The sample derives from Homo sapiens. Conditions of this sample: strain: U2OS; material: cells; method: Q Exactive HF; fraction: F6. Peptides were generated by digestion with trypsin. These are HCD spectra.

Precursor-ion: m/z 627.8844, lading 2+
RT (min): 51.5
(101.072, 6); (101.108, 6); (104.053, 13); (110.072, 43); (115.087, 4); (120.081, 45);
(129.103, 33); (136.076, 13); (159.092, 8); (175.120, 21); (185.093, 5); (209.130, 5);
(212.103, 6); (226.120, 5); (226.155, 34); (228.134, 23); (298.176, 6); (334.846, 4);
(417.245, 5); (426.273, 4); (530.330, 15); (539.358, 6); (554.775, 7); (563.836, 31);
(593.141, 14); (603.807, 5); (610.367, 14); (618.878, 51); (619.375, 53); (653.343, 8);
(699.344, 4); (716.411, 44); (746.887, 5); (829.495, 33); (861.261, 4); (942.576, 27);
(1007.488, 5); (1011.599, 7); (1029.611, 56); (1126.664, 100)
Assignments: {"y9": 1126.664, "y8": 1029.611, "precursor-NH3 2+": 619.375, "precursor-H2O 2+": 618.878, "y5": 716.411, "b2": 226.155, "y6": 829.495, "y9 2+": 563.836, "y7": 942.576, "y1": 175.120, "y4": 530.330, "imm. W": 159.092, "y8-H2O": 1011.599, "a1": 101.108, "PSL internal": 298.176, "b5": 539.358, "PS internal": 185.093, "y3": 417.245, "b2-NH3": 209.130, "b4": 426.273}
Putative peptide: KPSLLWLLER
Match probability: 99%
PTMs: none
Calculated mass: 1253.7496 Da
Precursor mass error: +3.7 ppm
Explained intensity: 66%
Protein match: 5' exonuclease Apollo (DCLRE1B, Q9H816)
Protein's organism: Homo sapiens
Order not fixed by the main ion series: L8-E9